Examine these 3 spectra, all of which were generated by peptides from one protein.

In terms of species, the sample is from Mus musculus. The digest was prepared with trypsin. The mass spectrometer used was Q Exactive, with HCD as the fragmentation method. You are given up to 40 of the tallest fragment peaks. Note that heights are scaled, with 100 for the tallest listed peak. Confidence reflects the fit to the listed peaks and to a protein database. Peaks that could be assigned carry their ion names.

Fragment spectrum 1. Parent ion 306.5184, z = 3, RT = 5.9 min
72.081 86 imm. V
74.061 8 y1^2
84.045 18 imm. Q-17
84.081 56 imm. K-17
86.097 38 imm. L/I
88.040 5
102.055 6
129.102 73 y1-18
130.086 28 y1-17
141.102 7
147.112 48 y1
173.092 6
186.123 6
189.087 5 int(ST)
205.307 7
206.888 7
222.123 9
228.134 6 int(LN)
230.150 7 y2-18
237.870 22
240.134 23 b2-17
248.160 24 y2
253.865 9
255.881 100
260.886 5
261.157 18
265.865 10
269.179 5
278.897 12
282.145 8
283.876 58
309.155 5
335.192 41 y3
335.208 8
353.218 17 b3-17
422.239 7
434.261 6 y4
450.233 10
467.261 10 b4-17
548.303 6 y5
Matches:
* QKLNVSTK: near certain, 99%

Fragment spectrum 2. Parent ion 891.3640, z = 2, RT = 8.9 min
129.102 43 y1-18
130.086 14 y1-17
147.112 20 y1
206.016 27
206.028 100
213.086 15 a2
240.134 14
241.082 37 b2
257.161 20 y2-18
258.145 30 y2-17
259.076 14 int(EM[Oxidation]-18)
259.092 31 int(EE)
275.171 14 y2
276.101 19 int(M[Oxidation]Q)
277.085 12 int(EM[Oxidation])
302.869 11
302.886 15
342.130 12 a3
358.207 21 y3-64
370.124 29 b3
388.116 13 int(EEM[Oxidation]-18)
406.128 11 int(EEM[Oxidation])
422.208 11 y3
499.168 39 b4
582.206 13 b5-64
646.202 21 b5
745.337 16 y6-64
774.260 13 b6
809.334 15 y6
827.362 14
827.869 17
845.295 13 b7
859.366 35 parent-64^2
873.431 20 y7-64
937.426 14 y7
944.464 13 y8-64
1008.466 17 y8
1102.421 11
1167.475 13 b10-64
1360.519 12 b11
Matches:
* [Gln->pyro-Glu]-QEEEM[Oxidation]QAKEEEM[Oxidation]QK: near certain, 99%

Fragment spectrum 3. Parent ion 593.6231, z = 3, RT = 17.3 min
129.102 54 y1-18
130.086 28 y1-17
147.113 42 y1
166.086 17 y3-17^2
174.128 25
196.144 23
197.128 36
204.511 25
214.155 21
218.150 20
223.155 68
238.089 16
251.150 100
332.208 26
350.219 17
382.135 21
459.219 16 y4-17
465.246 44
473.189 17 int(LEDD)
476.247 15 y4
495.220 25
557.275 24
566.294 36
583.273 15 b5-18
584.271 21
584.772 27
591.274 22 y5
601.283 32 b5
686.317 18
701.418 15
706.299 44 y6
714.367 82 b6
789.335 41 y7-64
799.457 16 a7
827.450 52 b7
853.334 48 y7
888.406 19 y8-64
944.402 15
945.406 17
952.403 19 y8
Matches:
* KLEDDILVM[Oxidation]DDQNSK: near certain, 99%

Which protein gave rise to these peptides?
Myosin-11 (Myh11, O08638).